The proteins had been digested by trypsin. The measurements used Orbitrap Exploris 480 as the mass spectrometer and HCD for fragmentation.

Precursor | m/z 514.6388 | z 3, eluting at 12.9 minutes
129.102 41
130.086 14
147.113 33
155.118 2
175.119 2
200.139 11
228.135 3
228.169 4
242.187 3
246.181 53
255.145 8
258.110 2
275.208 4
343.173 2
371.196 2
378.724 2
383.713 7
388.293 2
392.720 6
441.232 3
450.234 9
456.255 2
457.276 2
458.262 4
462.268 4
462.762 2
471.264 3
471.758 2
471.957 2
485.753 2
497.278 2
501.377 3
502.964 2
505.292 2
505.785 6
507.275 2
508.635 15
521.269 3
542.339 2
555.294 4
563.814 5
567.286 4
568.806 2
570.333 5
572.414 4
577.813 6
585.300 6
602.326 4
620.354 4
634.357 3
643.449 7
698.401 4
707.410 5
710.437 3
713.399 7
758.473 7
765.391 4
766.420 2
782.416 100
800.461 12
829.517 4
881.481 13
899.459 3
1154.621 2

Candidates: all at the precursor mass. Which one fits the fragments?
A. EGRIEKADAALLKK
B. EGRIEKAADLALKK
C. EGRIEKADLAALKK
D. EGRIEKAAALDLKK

Option A.

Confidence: 0.99
Matched peaks:
| m/z | ion |
|---|---|
| 129.102 | y1-18 |
| 130.086 | y1-17 |
| 147.113 | y1 |
| 258.110 | int. ADA |
| 275.208 | y2 |
| 343.173 | b3 |
| 383.713 | b7-18(2+) |
| 388.293 | y3 |
| 392.720 | b7(2+) |
| 441.232 | b8-18(2+) |
| 450.234 | b8(2+) |
| 456.255 | b4 |
| 485.753 | b9(2+) |
| 501.377 | y4 |
| 508.635 | prec-18(3+) |
| 521.269 | b10(2+) |
| 567.286 | b5-18 |
| 568.806 | b11-18(2+) |
| 572.414 | y5 |
| 577.813 | b11(2+) |
| 585.300 | b5 |
| 634.357 | b12(2+) |
| 643.449 | y6 |
| 698.401 | b13(2+) |
| 713.399 | b6 |
| 758.473 | y7 |
| 766.420 | b7-18 |
| 829.517 | y8 |
| 899.459 | b8 |
| 1154.621 | b11 |
Probably co-isolated: NLSRVPDVK [z=2] - b2 228.135, y2 246.181, y4 458.262, b4 471.264, b5 570.333, b7 782.416, y7 800.461, b8 881.481